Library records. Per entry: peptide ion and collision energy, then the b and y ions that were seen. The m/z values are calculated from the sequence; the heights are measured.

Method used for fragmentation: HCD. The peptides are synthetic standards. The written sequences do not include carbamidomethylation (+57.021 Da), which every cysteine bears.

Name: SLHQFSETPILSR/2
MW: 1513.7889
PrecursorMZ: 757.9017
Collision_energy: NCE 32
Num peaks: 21
175.119 19 y1
201.123 3 b2
262.151 6 y2
338.182 77 b3
375.235 5 y3
415.196 2 b7(2+)
466.241 30 b4
514.246 2 b9(2+)
585.372 20 y5
613.309 10 b5
657.844 58 y11(2+)
686.420 20 y6
700.341 5 b6
714.386 4 y12(2+)
815.462 13 y7
829.384 4 b7
902.494 59 y8
930.432 4 b8
1049.563 100 y9
1177.621 67 y10
1314.680 4 y11

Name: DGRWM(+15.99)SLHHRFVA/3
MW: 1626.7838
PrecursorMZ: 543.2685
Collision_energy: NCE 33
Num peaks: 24
173.056 3 b2
189.123 5 y2
315.180 33 y5(2+)
329.157 11 b3
331.639 5 b5(2+)
375.155 9 b6(2+)
383.709 63 y6(2+)
440.251 5 y7(2+)
483.767 5 y8(2+)
492.293 19 y4
500.227 9 b8(2+)
515.236 4 b4
568.756 2 b9(2+)
629.352 100 y5
646.807 4 b10(2+)
650.324 6 y10(2+)
662.271 5 b5
720.341 4 b11(2+)
749.304 13 b6
766.411 37 y6
862.388 13 b7
879.495 2 y7
966.527 2 y8
999.447 3 b8

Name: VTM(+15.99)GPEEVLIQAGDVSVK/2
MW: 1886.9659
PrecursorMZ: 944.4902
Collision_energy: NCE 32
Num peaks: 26
147.113 17 y1
201.123 8 b2
246.181 11 y2
333.213 29 y3
348.159 5 b3
405.180 13 b4
432.282 22 y4
547.309 7 y5
604.330 35 y6
631.276 8 b6
675.367 50 y7
760.318 17 b7
803.426 66 y8
844.432 9 y16(2+)
859.387 13 b8
894.956 3 y17(2+)
916.510 72 y9
972.471 11 b9
1029.594 100 y10
1085.555 4 b10
1128.662 51 y11
1257.705 27 y12
1386.747 7 y13
1456.699 4 b14
1483.800 33 y14
1540.822 52 y15

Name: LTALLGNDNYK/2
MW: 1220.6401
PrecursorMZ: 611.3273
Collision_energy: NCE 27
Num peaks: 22
147.113 3 y1
215.139 22 b2
286.176 33 b3
310.176 3 y2
399.260 30 b4
412.201 5 y7(2+)
424.219 5 y3
468.743 3 y8(2+)
504.261 3 y9(2+)
512.344 7 b5
539.246 4 y4
554.785 2 y10(2+)
569.366 1 b6
653.289 8 y5
683.409 1 b7
710.310 100 y6
823.394 70 y7
912.479 1 b9
936.479 24 y8
1007.516 42 y9
1075.542 1 b10
1108.563 8 y10

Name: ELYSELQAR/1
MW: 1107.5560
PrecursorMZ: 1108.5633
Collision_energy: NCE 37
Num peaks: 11
175.119 100 y1
243.134 85 b2
246.156 25 y2
374.215 14 y3
406.197 42 b3
487.299 65 y4
493.229 26 b4
616.341 23 y5
622.272 32 b5
703.373 18 y6
979.521 35 y8

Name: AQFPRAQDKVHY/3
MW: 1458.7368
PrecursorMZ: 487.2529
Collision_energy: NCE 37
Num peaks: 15
182.081 9 y1
200.103 48 b2
319.140 100 y2
331.169 1 y5(2+)
347.171 2 b3
418.208 7 y3
508.767 2 y8(2+)
546.303 5 y4
557.294 23 y9(2+)
600.325 4 b5
630.828 16 y10(2+)
661.330 2 y5
694.857 1 y11(2+)
860.426 3 y7
1113.580 1 y9

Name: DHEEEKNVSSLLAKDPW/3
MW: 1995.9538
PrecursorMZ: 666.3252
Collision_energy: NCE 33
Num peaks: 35
205.097 14 y1
253.093 58 b2
302.150 100 y2
382.136 20 b3
384.662 2 b6(2+)
417.177 17 y3
421.742 1 y7(2+)
441.683 11 b7(2+)
491.217 7 b8(2+)
511.178 11 b4
534.733 5 b9(2+)
545.272 11 y4
578.249 4 b10(2+)
616.309 17 y5
634.791 4 b11(2+)
640.221 15 b5
679.377 1 y12(2+)
691.333 1 b12(2+)
726.852 1 b13(2+)
729.393 10 y6
768.316 8 b6
790.899 2 b14(2+)
808.420 1 y14(2+)
842.477 2 y7
848.413 6 b15(2+)
872.941 1 y15(2+)
882.359 4 b7
896.939 1 b16(2+)
929.509 3 y8
981.427 2 b8
1016.541 3 y9
1068.459 1 b9
1115.609 1 y10
1155.491 1 b10
1268.575 1 b11

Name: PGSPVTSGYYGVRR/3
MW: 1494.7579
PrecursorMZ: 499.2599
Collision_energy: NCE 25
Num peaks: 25
155.081 20 b2
242.114 28 b3
244.159 1 y4(2+)
325.690 1 y5(2+)
339.166 1 b4
407.222 1 y6(2+)
430.288 1 y3
435.733 2 y7(2+)
438.235 1 b5
479.249 6 y8(2+)
487.310 1 y4
529.773 23 y9(2+)
539.282 1 b6
579.307 14 y10(2+)
626.314 1 b7
627.833 100 y11(2+)
650.373 1 y5
661.330 1 b13(2+)
671.349 45 y12(2+)
683.336 1 b8
699.860 89 y13(2+)
846.399 1 b9
870.458 1 y7
957.490 1 y8
1058.538 1 y9

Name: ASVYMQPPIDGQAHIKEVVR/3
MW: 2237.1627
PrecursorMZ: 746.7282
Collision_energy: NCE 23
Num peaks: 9
258.145 3 b3
421.208 5 b4
552.249 6 b5
680.307 8 b6
731.412 6 y13(2+)
779.939 100 y14(2+)
843.968 14 y15(2+)
909.488 14 y16(2+)
991.020 10 y17(2+)

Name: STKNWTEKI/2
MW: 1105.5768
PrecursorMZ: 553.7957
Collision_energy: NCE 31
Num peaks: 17
132.102 19 y1
189.087 36 b2
260.197 99 y2
317.182 19 b3
389.239 22 y3
431.225 44 b4
459.756 70 y7(2+)
488.248 21 b8(2+)
490.287 38 y4
510.280 28 y8(2+)
617.304 26 b5
676.366 32 y5
718.352 20 b6
790.409 100 y6
847.394 45 b7
918.504 75 y7
975.489 18 b8

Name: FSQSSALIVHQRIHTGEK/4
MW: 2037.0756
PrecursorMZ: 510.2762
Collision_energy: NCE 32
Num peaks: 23
147.113 31 y1
235.108 30 b2
333.177 13 y3
369.200 9 y9(3+)
402.223 7 y10(3+)
434.225 16 y4
439.918 7 y11(3+)
477.612 18 y12(3+)
484.767 19 y8(2+)
501.291 14 y13(3+)
530.302 13 y14(3+)
553.297 55 y9(2+)
559.313 20 y15(3+)
571.283 16 y5
602.831 86 y10(2+)
631.331 7 b17(3+)
659.373 100 y11(2+)
715.915 61 y12(2+)
751.434 39 y13(2+)
794.950 32 y14(2+)
838.466 97 y15(2+)
840.469 8 y7
968.527 7 y8

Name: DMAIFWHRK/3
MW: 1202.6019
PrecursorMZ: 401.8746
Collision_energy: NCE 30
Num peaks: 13
147.113 20 y1
220.640 3 y3(2+)
247.075 20 b2
303.214 18 y2
313.680 25 y4(2+)
318.112 3 b3
387.214 94 y5(2+)
440.273 71 y3
443.756 36 y6(2+)
479.275 67 y7(2+)
544.795 3 y8(2+)
626.352 86 y4
773.421 100 y5

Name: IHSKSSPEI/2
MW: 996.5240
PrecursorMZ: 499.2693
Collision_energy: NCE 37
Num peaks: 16
132.102 33 y1
251.150 100 b2
261.145 6 y2
338.182 16 b3
358.197 58 y3
369.201 10 b7(2+)
433.722 24 b8(2+)
442.727 46 y8(2+)
445.229 10 y4
466.277 3 b4
553.309 3 b5
640.341 13 b6
660.356 6 y6
747.388 41 y7
866.437 9 b8
884.447 11 y8